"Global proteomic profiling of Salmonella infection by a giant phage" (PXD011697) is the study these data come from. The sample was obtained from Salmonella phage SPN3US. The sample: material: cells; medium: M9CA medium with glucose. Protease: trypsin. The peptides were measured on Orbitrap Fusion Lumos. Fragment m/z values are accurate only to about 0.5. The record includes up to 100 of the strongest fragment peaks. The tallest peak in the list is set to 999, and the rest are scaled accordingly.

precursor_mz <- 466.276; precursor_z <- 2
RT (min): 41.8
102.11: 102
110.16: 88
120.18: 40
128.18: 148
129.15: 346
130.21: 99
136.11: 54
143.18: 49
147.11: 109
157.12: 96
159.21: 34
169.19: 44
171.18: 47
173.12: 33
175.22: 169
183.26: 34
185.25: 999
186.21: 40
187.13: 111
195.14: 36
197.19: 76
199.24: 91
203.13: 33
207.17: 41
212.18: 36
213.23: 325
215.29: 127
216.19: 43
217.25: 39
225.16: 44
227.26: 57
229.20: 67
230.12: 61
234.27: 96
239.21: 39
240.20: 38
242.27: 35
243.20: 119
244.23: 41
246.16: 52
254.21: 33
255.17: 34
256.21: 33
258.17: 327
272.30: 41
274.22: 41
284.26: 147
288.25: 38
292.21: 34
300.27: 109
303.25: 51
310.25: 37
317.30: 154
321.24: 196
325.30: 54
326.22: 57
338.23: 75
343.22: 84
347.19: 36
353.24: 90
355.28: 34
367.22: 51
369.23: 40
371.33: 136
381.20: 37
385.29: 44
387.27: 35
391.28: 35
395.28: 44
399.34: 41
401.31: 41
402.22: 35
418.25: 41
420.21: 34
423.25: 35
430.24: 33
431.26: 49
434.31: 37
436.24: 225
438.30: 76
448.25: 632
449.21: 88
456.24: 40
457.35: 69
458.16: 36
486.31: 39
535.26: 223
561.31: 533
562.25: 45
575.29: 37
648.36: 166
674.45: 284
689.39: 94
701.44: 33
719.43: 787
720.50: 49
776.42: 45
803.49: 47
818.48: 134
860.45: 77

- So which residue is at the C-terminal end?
  It is lysine (K).

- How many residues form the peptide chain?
  9 residues in total.

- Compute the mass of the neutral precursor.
  It comes to 930.537 Da, via (m/z − 1.00728) × 2.

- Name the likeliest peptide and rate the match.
  LVALVDSSK
How sure: 99%

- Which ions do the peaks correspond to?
  y1 at 147.11; y2 at 234.27; y3 at 321.24; y4 at 436.24; y5 at 535.26; y6 at 648.36; y7 at 719.43; y8 at 818.48; b2 at 213.23; b3 at 284.26; y1-H2O at 129.15; y3-H2O at 303.25; y4-H2O at 418.25; y7-H2O at 701.44; b2-H2O at 195.14; a2 at 185.25; y7+i at 720.50

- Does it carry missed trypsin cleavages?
  None.